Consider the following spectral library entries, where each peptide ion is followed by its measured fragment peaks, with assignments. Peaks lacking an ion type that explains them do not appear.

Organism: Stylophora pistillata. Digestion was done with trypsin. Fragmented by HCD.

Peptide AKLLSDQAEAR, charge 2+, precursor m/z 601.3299
(175.119 9%) y1,(183.112 5%) b2-NH3,(199.181 31%) internal-LL-CO,(200.139 45%) b2,(227.173 9%) internal-LL
(246.156 18%) y2,(295.212 16%) b3-H2O,(313.224 19%) b3,(355.271 5%) internal-KLL,(398.311 3%) a4
(426.310 10%) b4,(446.235 3%) y4,(565.811 14%) y10^2,(574.294 21%) y5,(592.321 6%) prec-H2O^2
(689.319 14%) y6,(759.326 2%) y7-NH3,(776.352 75%) y7,(889.438 86%) y8,(1002.521 100%) y9
Certainty: confident, 99%

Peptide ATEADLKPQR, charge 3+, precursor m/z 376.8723
(145.097 27%) a2,(155.081 13%) b2-H2O,(173.092 22%) b2,(175.119 20%) y1,(200.619 8%) y3^2
(203.103 14%) internal-TE-CO,(226.119 3%) internal-PQ,(231.097 12%) internal-TE,(242.186 6%) internal-LK,(264.665 7%) y4^2
(284.123 2%) b3-H2O,(298.104 9%) internal-EAD-H2O,(303.177 3%) y2,(316.114 8%) internal-EAD,(321.209 18%) y5^2
(378.723 8%) y6^2,(383.202 4%) y3-NH3,(400.230 100%) y3,(414.241 29%) y7^2,(469.757 21%) y8-H2O^2
(478.762 21%) y8^2,(528.325 28%) y4,(529.290 11%) y9^2,(641.409 16%) y5,(756.436 11%) y6
(827.469 11%) y7
Certainty: confident, 99%

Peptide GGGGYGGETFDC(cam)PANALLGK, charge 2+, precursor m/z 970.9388
(129.102 55%) y1-H2O,(130.086 22%) y1-NH3,(136.076 53%) imm(Y),(147.113 38%) y1,(204.134 88%) y2
(229.093 27%) b4,(317.218 74%) y3,(430.304 37%) y4,(501.342 33%) y5,(615.386 26%) y6
(617.232 40%) b8-H2O,(783.475 100%) y8,(943.507 73%) y9,(961.934 36%) prec-H2O^2,(1058.533 77%) y10
(1205.605 65%) y11,(1306.649 81%) y12,(1492.709 31%) y14,(1549.727 61%) y15
Certainty: probable, 90%

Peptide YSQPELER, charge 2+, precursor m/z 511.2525
(136.076 56%) imm(Y),(175.118 21%) y1,(223.107 15%) a2,(251.102 5%) b2,(304.162 4%) y2
(322.171 5%) y5^2,(361.148 10%) b3-H2O,(377.197 18%) y6-H2O^2,(546.291 4%) y4,(643.340 100%) y5
(754.376 4%) y6-NH3,(771.400 15%) y6,(858.431 14%) y7
Certainty: confident, 99%

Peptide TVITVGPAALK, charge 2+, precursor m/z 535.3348
(129.102 25%) y1-H2O,(130.086 10%) y1-NH3,(147.113 18%) y1,(173.128 100%) a2,(185.164 22%) internal-VI-CO
(187.144 10%) internal-IT-CO,(197.128 27%) internal-IT-H2O,(201.123 63%) b2,(213.160 8%) internal-VI,(215.139 14%) internal-IT
(260.198 13%) y2,(314.207 9%) b3,(397.246 8%) b4-H2O,(499.321 11%) y5,(556.345 46%) y6
(655.412 35%) y7,(756.460 56%) y8,(869.544 64%) y9
Certainty: confident, 99%